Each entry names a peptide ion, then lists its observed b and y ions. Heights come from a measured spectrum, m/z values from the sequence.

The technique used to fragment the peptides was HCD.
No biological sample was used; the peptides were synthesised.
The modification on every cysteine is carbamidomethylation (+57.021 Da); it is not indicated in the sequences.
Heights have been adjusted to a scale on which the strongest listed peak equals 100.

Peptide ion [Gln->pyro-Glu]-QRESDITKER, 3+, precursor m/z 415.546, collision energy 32
813.3737, Intensität 1 <b7>
712.3260, Intensität 11 <b6>
646.3882, Intensität 3 <y5>
599.2420, Intensität 100 <b5>
533.3042, Intensität 56 <y4>
484.2150, Intensität 7 <b4>
432.2565, Intensität 37 <y3>
424.7273, Intensität 1 <y7^2>
407.1905, Intensität 4 <b7^2>
397.1830, Intensität 4 <b3>
323.6978, Intensität 8 <y5^2>
304.1616, Intensität 19 <y2>
300.1246, Intensität 1 <b5^2>
268.1404, Intensität 3 <b2>
267.1557, Intensität 12 <y4^2>
216.6319, Intensität 3 <y3^2>
175.1190, Intensität 13 <y1>

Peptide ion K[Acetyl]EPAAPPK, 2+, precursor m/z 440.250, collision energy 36
709.3879, Intensität 1 <y7>
580.3453, Intensität 29 <y6>
539.2824, Intensität 5 <b5>
483.2926, Intensität 4 <y5>
468.2453, Intensität 2 <b4>
412.2554, Intensität 13 <y4>
397.2082, Intensität 2 <b3>
341.2183, Intensität 100 <y3>
300.1554, Intensität 12 <b2>
290.6763, Intensität 6 <y6^2>
244.1656, Intensität 28 <y2>
147.1128, Intensität 6 <y1>

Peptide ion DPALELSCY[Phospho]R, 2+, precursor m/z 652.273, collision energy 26
1091.4591, Intensität 20 <y8>
1020.4220, Intensität 51 <y7>
907.3380, Intensität 100 <y6>
778.2953, Intensität 70 <y5>
726.3668, Intensität 6 <b7>
665.2113, Intensität 79 <y4>
639.3348, Intensität 24 <b6>
594.7596, Intensität 21 <y9^2>
578.1793, Intensität 16 <y3>
546.2332, Intensität 4 <y8^2>
526.2507, Intensität 44 <b5>
510.7146, Intensität 3 <y7^2>
418.1486, Intensität 4 <y2>
397.2082, Intensität 34 <b4>
284.1241, Intensität 96 <b3>
213.0870, Intensität 24 <b2>
175.1190, Intensität 3 <y1>

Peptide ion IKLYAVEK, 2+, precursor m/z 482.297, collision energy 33
850.5033, Intensität 28 <y7>
722.4083, Intensität 100 <y6>
688.4392, Intensität 1 <b6>
609.3243, Intensität 46 <y5>
589.3708, Intensität 1 <b5>
446.2609, Intensität 25 <y4>
425.7553, Intensität 29 <y7^2>
375.2238, Intensität 20 <y3>
355.2704, Intensität 8 <b3>
276.1554, Intensität 27 <y2>
242.1863, Intensität 16 <b2>
147.1128, Intensität 18 <y1>

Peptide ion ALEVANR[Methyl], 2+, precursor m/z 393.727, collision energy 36
715.4097, Intensität 2 <y6>
602.3256, Intensität 100 <y5>
473.2831, Intensität 72 <y4>
374.2146, Intensität 61 <y3>
314.1711, Intensität 5 <b3>
303.1775, Intensität 15 <y2>
189.1346, Intensität 53 <y1>
185.1284, Intensität 47 <b2>

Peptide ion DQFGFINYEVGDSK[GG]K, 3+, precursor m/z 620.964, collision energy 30
1266.6324, Intensität 5 <y10>
1153.5483, Intensität 27 <y9>
1114.4840, Intensität 3 <b9>
1039.5055, Intensität 21 <y8>
985.4414, Intensität 7 <b8>
876.4421, Intensität 34 <y7>
822.3781, Intensität 10 <b7>
809.3990, Intensität 13 <y13^2>
747.3995, Intensität 71 <y6>
735.8648, Intensität 6 <y12^2>
708.3351, Intensität 8 <b6>
707.3541, Intensität 3 <y11^2>
648.3311, Intensität 100 <y5>
633.8199, Intensität 5 <y10^2>
595.2511, Intensität 14 <b5>
591.3097, Intensität 16 <y4>
577.2778, Intensität 5 <y9^2>
520.2563, Intensität 4 <y8^2>
476.2827, Intensität 22 <y3>
448.1827, Intensität 6 <b4>
391.1612, Intensität 7 <b3>
389.2507, Intensität 7 <y2>
374.2034, Intensität 6 <y6^2>
244.0928, Intensität 66 <b2>
147.1128, Intensität 6 <y1>

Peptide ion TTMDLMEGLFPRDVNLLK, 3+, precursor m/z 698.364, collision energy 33
1531.8301, Intensität 3 <y13>
1400.7897, Intensität 13 <y12>
1271.7471, Intensität 20 <y11>
1101.6415, Intensität 19 <y9>
996.5182, Intensität 6 <y17^2>
954.5731, Intensität 34 <y8>
945.9944, Intensität 85 <y16^2>
880.4742, Intensität 89 <y15^2>
822.9608, Intensität 58 <y14^2>
766.4187, Intensität 100 <y13^2>
700.8984, Intensität 50 <y12^2>
636.3771, Intensität 43 <y11^2>
607.8664, Intensität 3 <y10^2>
586.3923, Intensität 16 <y5>
562.2542, Intensität 3 <b5>
551.3244, Intensität 12 <y9^2>
487.3239, Intensität 8 <y4>
477.7902, Intensität 4 <y8^2>
449.1701, Intensität 19 <b4>
373.2809, Intensität 11 <y3>
260.1969, Intensität 39 <y2>
244.1656, Intensität 10 <y4^2>
203.1026, Intensität 90 <b2>
187.1441, Intensität 1 <y3^2>
147.1128, Intensität 57 <y1>

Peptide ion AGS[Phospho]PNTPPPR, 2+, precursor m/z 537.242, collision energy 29
778.4206, Intensität 26 <y7>
681.3679, Intensität 12 <y6>
608.2076, Intensität 2 <b6>
567.3250, Intensität 66 <y5>
507.1599, Intensität 2 <b5>
466.2773, Intensität 100 <y4>
389.7140, Intensität 26 <y7^2>
369.2245, Intensität 17 <y3>
296.0642, Intensität 15 <b3>
284.1661, Intensität 3 <y5^2>
272.1717, Intensität 4 <y2>
175.1190, Intensität 3 <y1>

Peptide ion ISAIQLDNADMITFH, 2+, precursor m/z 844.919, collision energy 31
1488.7151, Intensität 5 <y13>
1417.6780, Intensität 10 <y12>
1304.5940, Intensität 32 <y11>
1176.5354, Intensität 78 <y10>
1063.4513, Intensität 73 <y9>
948.4244, Intensität 33 <y8>
834.3815, Intensität 27 <y7>
763.3444, Intensität 25 <y6>
648.3174, Intensität 33 <y5>
626.3872, Intensität 8 <b6>
517.2769, Intensität 28 <y4>
513.3031, Intensität 28 <b5>
404.1928, Intensität 77 <y3>
385.2445, Intensität 27 <b4>
303.1452, Intensität 40 <y2>
272.1605, Intensität 68 <b3>
201.1234, Intensität 20 <b2>
156.0768, Intensität 100 <y1>

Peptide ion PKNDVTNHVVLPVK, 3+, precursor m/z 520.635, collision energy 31
1217.6637, Intensität 4 <b11>
1104.5796, Intensität 4 <b10>
1006.6044, Intensität 10 <y9>
906.4428, Intensität 16 <b8>
905.5567, Intensität 4 <y8>
791.5138, Intensität 5 <y7>
769.3839, Intensität 14 <b7>
667.8750, Intensität 81 <y12^2>
657.8619, Intensität 13 <b12^2>
654.4549, Intensität 34 <y6>
610.8535, Intensität 15 <y11^2>
609.3355, Intensität 100 <b11^2>
555.3865, Intensität 57 <y5>
554.2933, Intensität 3 <b5>
552.7935, Intensität 44 <b10^2>
503.2592, Intensität 56 <b9^2>
456.3181, Intensität 25 <y4>
455.2249, Intensität 15 <b4>
453.7250, Intensität 53 <b8^2>
453.2820, Intensität 3 <y8^2>
396.2605, Intensität 22 <y7^2>
343.2340, Intensität 75 <y3>
340.1979, Intensität 4 <b3>
246.1812, Intensität 4 <y2>
226.1550, Intensität 34 <b2>
147.1128, Intensität 83 <y1>

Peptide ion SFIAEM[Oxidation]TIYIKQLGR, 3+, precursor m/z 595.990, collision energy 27
1091.6571, Intensität 2 <y9>
990.6095, Intensität 4 <y8>
877.5254, Intensität 13 <y7>
776.4318, Intensität 82 <y13^2>
719.8898, Intensität 100 <y12^2>
714.4621, Intensität 4 <y6>
684.3712, Intensität 30 <y11^2>
619.8499, Intensität 11 <y10^2>
601.3780, Intensität 7 <y5>
546.3322, Intensität 2 <y9^2>
473.2831, Intensität 4 <y4>
439.2664, Intensität 4 <y7^2>
419.2289, Intensität 1 <b4>
348.1918, Intensität 10 <b3>
345.2245, Intensität 1 <y3>
235.1077, Intensität 38 <b2>
232.1404, Intensität 1 <y2>
175.1190, Intensität 2 <y1>

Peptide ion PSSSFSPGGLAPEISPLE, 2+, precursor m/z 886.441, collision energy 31
1414.6849, Intensität 7 <b15>
1327.6528, Intensität 4 <b14>
1214.5688, Intensität 7 <b13>
1179.6256, Intensität 6 <y12>
988.4734, Intensität 25 <b11>
917.4363, Intensität 15 <b10>
855.4458, Intensität 11 <y8>
784.4087, Intensität 26 <y7>
690.3093, Intensität 1 <b7>
593.2566, Intensität 14 <b6>
558.3134, Intensität 1 <y5>
506.2245, Intensität 3 <b5>
445.2293, Intensität 39 <y4>
359.1561, Intensität 4 <b4>
358.1973, Intensität 100 <y3>
272.1241, Intensität 3 <b3>
261.1445, Intensität 18 <y2>
185.0921, Intensität 9 <b2>
148.0604, Intensität 4 <y1>